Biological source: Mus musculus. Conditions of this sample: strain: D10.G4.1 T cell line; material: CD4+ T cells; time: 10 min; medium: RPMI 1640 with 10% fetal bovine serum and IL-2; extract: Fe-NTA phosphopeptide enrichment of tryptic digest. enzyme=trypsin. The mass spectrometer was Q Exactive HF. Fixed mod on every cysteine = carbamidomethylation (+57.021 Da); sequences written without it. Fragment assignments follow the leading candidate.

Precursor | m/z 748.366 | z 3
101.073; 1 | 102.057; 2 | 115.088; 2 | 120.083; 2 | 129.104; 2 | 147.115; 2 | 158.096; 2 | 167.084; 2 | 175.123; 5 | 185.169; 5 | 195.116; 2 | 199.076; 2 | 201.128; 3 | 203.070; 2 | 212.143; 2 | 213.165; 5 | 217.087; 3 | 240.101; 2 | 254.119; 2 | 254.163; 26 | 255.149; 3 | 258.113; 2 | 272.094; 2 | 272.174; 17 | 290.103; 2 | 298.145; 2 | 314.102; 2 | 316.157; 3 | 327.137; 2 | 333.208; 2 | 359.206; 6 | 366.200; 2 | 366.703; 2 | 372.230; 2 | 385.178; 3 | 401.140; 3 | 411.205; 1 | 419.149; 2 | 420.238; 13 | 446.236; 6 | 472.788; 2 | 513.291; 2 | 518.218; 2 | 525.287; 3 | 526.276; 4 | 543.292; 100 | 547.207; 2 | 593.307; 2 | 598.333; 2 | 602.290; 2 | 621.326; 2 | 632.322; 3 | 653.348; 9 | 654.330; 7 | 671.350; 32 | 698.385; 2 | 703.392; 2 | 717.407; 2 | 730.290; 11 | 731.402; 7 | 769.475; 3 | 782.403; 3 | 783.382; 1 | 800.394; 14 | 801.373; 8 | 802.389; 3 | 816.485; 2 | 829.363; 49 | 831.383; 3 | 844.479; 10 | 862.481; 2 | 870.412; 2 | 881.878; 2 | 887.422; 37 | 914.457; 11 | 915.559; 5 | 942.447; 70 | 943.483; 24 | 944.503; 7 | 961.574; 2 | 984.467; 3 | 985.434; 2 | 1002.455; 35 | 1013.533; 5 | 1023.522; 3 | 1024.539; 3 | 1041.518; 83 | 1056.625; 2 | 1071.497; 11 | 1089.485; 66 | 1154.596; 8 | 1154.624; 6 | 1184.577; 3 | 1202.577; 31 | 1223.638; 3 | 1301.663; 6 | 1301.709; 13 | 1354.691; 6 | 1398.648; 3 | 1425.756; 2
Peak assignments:
mz,ion
101.073,Imm-Q
102.057,Imm-E
254.163,b2
255.149,y2-17
272.174,y2
333.208,b3-18
359.206,y3
366.200,b7-98^2
420.238,b4-98
446.236,y4
518.218,b4
525.287,y5-18
543.292,y5
621.326,b11^2
632.322,b6-98
653.348,y6-18
654.330,y6-17
671.350,y6
730.290,b6
800.394,y7
801.373,a7
829.363,b7
844.479,b8-98
870.412,y8-17
887.422,y8
914.457,a8
942.447,b8
985.434,y9-17
1002.455,y9
1023.522,b9-18
1041.518,b9
1056.625,b10-98
1089.485,y10
1154.596,b10
1184.577,y11-18
1202.577,y11
1223.638,b11-18
Top hit: RPPS(ph)PDVIVLSDSEQPSSPR
Est. probability: 99%
Mods: phosphorylation on S4; Formula: C92H152N27O36P; Monoisotopic mass: 2242.0631 Da; Bonds covered: 15 of 19; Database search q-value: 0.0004; Protein match: Transcriptional repressor p66 alpha (Gatad2a, Q8CHY6); Protein positions: 93-112; Order taken from the database: R1-P2, P3-S4, P5-D6, P19-R20